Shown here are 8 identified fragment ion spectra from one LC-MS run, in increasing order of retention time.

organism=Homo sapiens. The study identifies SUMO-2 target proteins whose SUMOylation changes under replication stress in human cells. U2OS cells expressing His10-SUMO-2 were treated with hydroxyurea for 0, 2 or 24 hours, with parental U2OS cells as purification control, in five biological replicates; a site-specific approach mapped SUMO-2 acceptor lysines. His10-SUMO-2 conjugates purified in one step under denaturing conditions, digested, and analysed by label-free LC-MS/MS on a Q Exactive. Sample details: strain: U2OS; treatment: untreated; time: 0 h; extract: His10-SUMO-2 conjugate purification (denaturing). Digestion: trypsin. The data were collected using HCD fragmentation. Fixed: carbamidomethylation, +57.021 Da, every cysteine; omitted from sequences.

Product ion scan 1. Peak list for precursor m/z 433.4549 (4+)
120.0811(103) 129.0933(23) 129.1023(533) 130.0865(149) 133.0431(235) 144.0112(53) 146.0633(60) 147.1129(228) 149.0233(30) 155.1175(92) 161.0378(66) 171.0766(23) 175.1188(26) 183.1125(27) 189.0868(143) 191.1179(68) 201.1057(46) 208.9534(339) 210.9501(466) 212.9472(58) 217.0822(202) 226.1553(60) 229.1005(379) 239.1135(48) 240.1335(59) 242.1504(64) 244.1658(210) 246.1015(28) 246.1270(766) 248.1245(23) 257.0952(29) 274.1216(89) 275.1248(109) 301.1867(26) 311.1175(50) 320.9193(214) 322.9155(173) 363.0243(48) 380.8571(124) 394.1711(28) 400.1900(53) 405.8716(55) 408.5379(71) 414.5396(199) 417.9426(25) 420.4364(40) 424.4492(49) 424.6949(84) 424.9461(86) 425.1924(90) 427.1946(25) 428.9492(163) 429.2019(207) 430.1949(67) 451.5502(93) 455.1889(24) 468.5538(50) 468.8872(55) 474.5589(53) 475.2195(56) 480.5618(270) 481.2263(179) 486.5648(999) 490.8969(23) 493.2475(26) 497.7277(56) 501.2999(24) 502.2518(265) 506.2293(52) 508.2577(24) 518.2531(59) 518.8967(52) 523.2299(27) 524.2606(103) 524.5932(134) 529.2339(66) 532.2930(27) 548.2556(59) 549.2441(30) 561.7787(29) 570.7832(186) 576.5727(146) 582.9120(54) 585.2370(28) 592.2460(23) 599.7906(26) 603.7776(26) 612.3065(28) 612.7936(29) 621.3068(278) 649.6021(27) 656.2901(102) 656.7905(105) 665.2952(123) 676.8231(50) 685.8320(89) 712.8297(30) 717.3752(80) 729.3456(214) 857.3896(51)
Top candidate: CLSETHGEREPCKK
P(correct): 99%
Mass error: +1.7 ppm
Residues whose order the peaks leave open: G7-E10, P11-K13
Annotated peaks: 129.1023 -> y1-H2O+, 130.0865 -> y1-NH3+, 133.0431 -> a1+, 147.1129 -> y1+, 246.1270 -> a2+, 274.1216 -> b2+, 380.8571 -> y9+++, 414.5396 -> y10+++, 428.9492 -> prec-H2O++++, 429.2019 -> prec-NH3++++, 455.1889 -> int SETH, 486.5648 -> y12+++, 493.2475 -> y8-H2O++, 502.2518 -> y8++, 524.2606 -> y13+++, 524.5932 -> y13+++ M+1, 532.2930 -> y4+, 561.7787 -> y9-H2O++, 570.7832 -> y9++, 612.3065 -> y10-H2O++, 612.7936 -> y10-NH3++, 621.3068 -> y10++, 676.8231 -> y11-H2O++, 685.8320 -> y11++, 729.3456 -> y12++

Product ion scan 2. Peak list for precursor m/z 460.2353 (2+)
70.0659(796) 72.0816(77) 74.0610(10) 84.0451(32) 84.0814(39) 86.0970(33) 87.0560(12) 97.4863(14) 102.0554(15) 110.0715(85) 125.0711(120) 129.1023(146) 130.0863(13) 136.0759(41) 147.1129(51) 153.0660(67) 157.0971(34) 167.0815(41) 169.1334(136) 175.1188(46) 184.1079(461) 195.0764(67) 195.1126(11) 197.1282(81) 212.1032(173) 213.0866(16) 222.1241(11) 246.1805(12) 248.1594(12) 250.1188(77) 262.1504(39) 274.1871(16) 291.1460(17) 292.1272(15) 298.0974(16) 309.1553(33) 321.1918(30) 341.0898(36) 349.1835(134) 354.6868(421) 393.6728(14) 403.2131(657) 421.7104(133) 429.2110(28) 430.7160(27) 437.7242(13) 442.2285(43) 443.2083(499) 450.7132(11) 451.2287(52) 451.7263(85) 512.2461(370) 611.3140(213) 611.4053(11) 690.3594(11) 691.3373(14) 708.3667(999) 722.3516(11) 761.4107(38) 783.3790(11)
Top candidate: NPPVYSSR
P(correct): 99%
Mass error: +0.1 ppm
Residues whose order the peaks leave open: none
Annotated peaks: 70.0659 -> imm(P), 72.0816 -> imm(V), 87.0560 -> a1+, 136.0759 -> imm(Y), 169.1334 -> int PV-CO, 175.1188 -> y1+, 184.1079 -> a2+, 195.0764 -> b2-NH3+, 195.1126 -> int PP, 197.1282 -> int PV, 212.1032 -> b2+, 262.1504 -> y2+, 291.1460 -> b3-H2O+, 292.1272 -> b3-NH3+, 309.1553 -> b3+, 349.1835 -> y3+, 354.6868 -> y6++, 403.2131 -> y7++, 451.2287 -> prec-H2O++, 451.7263 -> prec-NH3++, 512.2461 -> y4+, 611.3140 -> y5+, 690.3594 -> y6-H2O+, 691.3373 -> y6-NH3+, 708.3667 -> y6+

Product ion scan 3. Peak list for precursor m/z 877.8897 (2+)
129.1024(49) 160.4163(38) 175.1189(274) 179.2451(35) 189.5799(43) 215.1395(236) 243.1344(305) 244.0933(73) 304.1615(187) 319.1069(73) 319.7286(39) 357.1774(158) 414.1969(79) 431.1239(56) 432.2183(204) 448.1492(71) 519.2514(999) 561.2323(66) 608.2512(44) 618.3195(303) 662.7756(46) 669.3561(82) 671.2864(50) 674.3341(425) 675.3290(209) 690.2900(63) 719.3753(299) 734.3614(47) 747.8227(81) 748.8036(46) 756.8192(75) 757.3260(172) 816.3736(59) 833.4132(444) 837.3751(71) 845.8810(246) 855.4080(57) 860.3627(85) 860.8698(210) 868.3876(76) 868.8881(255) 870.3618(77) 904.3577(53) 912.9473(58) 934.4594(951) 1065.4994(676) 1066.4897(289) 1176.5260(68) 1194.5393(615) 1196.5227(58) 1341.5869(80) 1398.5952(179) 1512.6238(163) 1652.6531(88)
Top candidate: IENGM[Oxidation]EMTNTVSQER
P(correct): 99%
Mass error: +2.1 ppm
Residues whose order the peaks leave open: I1-E2
Annotated peaks: 175.1189 -> y1+, 215.1395 -> a2+, 243.1344 -> b2+, 244.0933 -> int EN, 304.1615 -> y2+, 319.1069 -> int NGM[Oxidation], 357.1774 -> b3+, 414.1969 -> b4+, 432.2183 -> y3+, 448.1492 -> int ENGM[Oxidation], 519.2514 -> y4+, 561.2323 -> b5+, 618.3195 -> y5+, 662.7756 -> y11-NH3++, 671.2864 -> y11++, 719.3753 -> y6+, 747.8227 -> y13-H2O++, 756.8192 -> y13++, 816.3736 -> y7-NH3+, 833.4132 -> y7+, 868.8881 -> prec-H2O++, 904.3577 -> b8-H2O+, 934.4594 -> y8+, 1065.4994 -> y9+, 1176.5260 -> y10-H2O+, 1194.5393 -> y10+, 1341.5869 -> y11+, 1398.5952 -> y12+, 1512.6238 -> y13+

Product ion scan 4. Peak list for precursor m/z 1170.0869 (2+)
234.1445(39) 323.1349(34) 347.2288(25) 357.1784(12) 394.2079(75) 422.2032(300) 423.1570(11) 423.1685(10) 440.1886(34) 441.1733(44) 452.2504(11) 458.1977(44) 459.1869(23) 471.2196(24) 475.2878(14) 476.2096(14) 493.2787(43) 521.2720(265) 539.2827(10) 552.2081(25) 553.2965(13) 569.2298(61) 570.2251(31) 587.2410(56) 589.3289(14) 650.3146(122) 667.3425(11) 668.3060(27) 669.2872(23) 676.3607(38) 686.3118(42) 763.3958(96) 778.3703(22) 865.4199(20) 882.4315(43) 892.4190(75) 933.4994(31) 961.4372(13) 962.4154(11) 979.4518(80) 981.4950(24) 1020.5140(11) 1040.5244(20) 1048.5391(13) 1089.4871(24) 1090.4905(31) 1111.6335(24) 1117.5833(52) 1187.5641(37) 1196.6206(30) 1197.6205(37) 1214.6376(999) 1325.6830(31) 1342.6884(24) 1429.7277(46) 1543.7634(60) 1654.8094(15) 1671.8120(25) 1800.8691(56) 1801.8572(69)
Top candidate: QNPVVEQNSQPPSGLSSNQLSK isolated at M+1
P(correct): 90%
Residues whose order the peaks leave open: Q1-N2, P3-V5, P12-S13, G14-L15, S21-K22
Annotated peaks: 234.1445 -> y2+, 323.1349 -> b3-NH3+, 347.2288 -> y3+, 357.1784 -> int VEQ, 422.2032 -> b4-NH3+, 452.2504 -> int PPSGL, 458.1977 -> int QNSQ, 471.2196 -> int VEQN, 475.2878 -> y4+, 521.2720 -> b5-NH3+, 539.2827 -> int PPSGLS, 553.2965 -> int PVVEQ, 589.3289 -> y5+, 650.3146 -> b6-NH3+, 667.3425 -> b6+, 676.3607 -> y6+, 763.3958 -> y7+, 778.3703 -> b7-NH3+, 892.4190 -> b8-NH3+, 933.4994 -> y9+, 979.4518 -> b9-NH3+, 1048.5391 -> y20++, 1117.5833 -> y11+, 1196.6206 -> y12-H2O+, 1197.6205 -> y12-NH3+, 1214.6376 -> y12+, 1342.6884 -> y13+, 1429.7277 -> y14+, 1543.7634 -> y15+, 1654.8094 -> y16-NH3+, 1671.8120 -> y16+, 1800.8691 -> y17+, 1801.8572 -> y17+ M+1

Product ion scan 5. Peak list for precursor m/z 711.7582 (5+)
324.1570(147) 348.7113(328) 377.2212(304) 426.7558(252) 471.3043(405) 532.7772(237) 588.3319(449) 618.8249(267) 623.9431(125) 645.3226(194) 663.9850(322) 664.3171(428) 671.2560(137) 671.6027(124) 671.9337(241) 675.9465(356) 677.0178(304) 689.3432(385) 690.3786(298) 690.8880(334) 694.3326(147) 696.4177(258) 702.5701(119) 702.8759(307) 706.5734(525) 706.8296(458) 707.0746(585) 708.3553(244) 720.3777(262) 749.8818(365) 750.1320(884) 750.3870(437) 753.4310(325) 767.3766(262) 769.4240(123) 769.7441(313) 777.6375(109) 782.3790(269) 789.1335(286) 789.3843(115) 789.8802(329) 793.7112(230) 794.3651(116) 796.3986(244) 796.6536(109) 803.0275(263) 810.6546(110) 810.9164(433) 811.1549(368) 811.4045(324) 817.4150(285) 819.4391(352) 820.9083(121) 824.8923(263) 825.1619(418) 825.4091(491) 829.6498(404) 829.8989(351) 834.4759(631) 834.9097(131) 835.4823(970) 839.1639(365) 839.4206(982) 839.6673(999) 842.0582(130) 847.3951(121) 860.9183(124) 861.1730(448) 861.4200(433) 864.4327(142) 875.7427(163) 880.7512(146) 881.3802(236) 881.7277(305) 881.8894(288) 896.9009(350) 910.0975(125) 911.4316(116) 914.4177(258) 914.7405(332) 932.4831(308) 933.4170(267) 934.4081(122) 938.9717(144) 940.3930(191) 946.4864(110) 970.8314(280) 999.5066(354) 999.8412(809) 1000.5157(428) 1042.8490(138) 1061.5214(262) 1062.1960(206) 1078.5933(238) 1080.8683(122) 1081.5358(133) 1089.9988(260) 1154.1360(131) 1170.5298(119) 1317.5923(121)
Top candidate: LSGGGGESDGFFHPEGQPQRLPQPPEVGPQPARK isolated at M+1
P(correct): 90%
Residues whose order the peaks leave open: L1-G5, G6-E7, S8-H13, P14-Q19, R20-Q23, P25-E26, P29-Q30, P31-K34
Annotated peaks: 348.7113 -> y6++, 377.2212 -> y7++, 426.7558 -> y8++, 471.3043 -> y4+, 588.3319 -> y11++, 696.4177 -> y6+, 753.4310 -> y7+, 769.4240 -> y21+++, 793.7112 -> b23+++, 835.4823 -> y15++, 934.4081 -> b19-NH3++, 999.5066 -> y27+++, 999.8412 -> y27+++ M+1, 1061.5214 -> y29+++, 1078.5933 -> y10+

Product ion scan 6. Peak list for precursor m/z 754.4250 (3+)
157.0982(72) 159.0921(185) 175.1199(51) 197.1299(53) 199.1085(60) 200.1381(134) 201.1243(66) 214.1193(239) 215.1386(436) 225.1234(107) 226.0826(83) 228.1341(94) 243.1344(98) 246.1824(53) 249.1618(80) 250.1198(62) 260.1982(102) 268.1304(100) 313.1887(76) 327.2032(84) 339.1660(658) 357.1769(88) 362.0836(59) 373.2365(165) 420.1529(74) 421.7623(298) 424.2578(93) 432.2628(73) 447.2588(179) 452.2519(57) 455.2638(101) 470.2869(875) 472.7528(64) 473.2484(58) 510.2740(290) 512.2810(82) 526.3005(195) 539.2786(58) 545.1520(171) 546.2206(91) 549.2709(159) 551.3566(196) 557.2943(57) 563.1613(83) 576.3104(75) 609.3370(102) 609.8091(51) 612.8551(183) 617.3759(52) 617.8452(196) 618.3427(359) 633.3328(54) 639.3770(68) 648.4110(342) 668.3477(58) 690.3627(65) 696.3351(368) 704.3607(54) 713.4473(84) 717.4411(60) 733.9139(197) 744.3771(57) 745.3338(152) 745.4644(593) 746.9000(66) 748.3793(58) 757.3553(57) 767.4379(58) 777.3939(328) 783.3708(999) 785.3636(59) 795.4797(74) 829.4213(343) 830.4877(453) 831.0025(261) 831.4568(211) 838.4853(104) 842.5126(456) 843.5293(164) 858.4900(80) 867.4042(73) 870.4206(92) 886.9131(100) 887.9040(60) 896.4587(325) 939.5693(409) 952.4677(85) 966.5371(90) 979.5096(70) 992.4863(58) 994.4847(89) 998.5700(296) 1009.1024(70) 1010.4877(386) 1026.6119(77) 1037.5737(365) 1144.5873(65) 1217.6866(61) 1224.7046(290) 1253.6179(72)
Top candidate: AAALQALQAQAPTSPPPPPPPLK
P(correct): 99%
Mass error: -2.1 ppm
Residues whose order the peaks leave open: P12-T13, L22-K23
Annotated peaks: 214.1193 -> b3+, 260.1982 -> y2+, 313.1887 -> int ALQ, 327.2032 -> b4+, 357.1769 -> int APTS, 373.2365 -> y7++, 421.7623 -> y8++, 455.2638 -> b5+, 470.2869 -> y9++, 526.3005 -> b6+, 551.3566 -> y5+, 612.8551 -> y12++, 639.3770 -> b7+, 648.4110 -> y6+, 745.4644 -> y7+, 767.4379 -> b8+, 838.4853 -> b9+, 842.5126 -> y8+, 939.5693 -> y9+, 966.5371 -> b10+, 1026.6119 -> y10+, 1037.5737 -> b11+, 1224.7046 -> y12+

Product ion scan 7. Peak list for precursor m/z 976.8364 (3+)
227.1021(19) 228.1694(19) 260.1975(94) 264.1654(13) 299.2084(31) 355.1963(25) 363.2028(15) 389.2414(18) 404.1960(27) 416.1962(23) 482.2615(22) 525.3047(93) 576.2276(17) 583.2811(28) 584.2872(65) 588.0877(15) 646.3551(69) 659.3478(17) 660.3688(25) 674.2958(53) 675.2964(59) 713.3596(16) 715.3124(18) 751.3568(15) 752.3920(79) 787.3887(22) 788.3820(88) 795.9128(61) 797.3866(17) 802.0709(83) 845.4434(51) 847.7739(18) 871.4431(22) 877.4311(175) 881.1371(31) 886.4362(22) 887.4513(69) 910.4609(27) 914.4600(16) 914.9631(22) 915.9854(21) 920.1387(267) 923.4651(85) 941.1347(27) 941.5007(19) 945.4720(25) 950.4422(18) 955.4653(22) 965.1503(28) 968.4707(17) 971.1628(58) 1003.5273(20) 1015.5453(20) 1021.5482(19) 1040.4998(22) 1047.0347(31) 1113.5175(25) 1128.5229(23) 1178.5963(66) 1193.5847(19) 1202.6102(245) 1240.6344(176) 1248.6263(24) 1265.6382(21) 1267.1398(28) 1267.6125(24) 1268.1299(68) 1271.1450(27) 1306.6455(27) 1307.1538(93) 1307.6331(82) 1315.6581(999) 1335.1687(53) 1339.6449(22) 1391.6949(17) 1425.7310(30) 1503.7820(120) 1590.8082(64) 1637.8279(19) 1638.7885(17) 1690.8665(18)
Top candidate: AVKPEPTNSSVEVSPDIYQQVRDELK
P(correct): 99%
Mass error: -0.1 ppm
Residues whose order the peaks leave open: A1-V2, P6-E12, P15-D16, Q19-V21, R22-D23
Annotated peaks: 227.1021 -> int PE, 228.1694 -> int VK, 260.1975 -> y2+, 299.2084 -> b3+, 355.1963 -> int KPE, 389.2414 -> y3+, 525.3047 -> b5+, 646.3551 -> y10++, 660.3688 -> y5+, 713.3596 -> b14++, 752.3920 -> y12++, 787.3887 -> y13-NH3++, 795.9128 -> y13++, 845.4434 -> y14++, 920.1387 -> y24+++, 971.1628 -> prec-NH3+++, 1015.5453 -> y8+, 1178.5963 -> y9+, 1193.5847 -> y21-H2O++, 1202.6102 -> y21++, 1267.1398 -> y22++, 1306.6455 -> y23-H2O++, 1307.1538 -> y23-NH3++, 1315.6581 -> y23++, 1335.1687 -> b24++, 1391.6949 -> b25++, 1425.7310 -> b14+, 1503.7820 -> y12+, 1590.8082 -> y13+, 1637.8279 -> b16+

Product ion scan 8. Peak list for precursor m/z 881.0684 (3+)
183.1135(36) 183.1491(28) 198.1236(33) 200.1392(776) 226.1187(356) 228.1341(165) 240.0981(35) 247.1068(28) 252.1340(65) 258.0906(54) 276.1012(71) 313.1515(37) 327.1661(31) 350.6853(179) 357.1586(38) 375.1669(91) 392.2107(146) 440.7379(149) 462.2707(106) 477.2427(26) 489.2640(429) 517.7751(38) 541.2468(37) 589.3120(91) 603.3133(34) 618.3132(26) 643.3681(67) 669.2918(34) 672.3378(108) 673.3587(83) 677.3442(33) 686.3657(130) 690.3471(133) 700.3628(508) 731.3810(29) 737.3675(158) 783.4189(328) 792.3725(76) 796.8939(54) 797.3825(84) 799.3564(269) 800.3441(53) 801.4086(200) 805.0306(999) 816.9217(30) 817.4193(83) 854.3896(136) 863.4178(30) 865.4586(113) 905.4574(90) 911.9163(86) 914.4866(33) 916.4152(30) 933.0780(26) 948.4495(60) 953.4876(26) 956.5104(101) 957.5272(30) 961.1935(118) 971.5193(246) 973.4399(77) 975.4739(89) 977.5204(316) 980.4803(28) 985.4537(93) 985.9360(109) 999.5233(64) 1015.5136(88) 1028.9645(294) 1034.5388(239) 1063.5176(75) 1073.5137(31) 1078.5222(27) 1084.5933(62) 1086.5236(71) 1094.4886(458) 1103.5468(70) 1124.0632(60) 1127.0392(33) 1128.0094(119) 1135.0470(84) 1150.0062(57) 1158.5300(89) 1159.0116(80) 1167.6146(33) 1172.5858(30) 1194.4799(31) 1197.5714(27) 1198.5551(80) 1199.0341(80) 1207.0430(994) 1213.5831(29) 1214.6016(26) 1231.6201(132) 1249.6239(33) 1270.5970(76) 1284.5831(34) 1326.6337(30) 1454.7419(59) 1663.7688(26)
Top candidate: NIPQMSFDDTEREPDQTFSLNR isolated at M+1
P(correct): 85%
Residues whose order the peaks leave open: N1-I2, T10-P14, Q16-R22
Annotated peaks: 200.1392 -> a2+, 228.1341 -> b2+, 357.1586 -> int PQM, 737.3675 -> y12-H2O++, 796.8939 -> y13++, 805.0306 -> y20+++, 854.3896 -> y14++, 865.4586 -> y7+, 911.9163 -> y15++, 980.4803 -> y8+, 985.4537 -> y16++, 1028.9645 -> y17++, 1094.4886 -> y18++, 1150.0062 -> y19-NH3++, 1158.5300 -> y19++, 1207.0430 -> y20++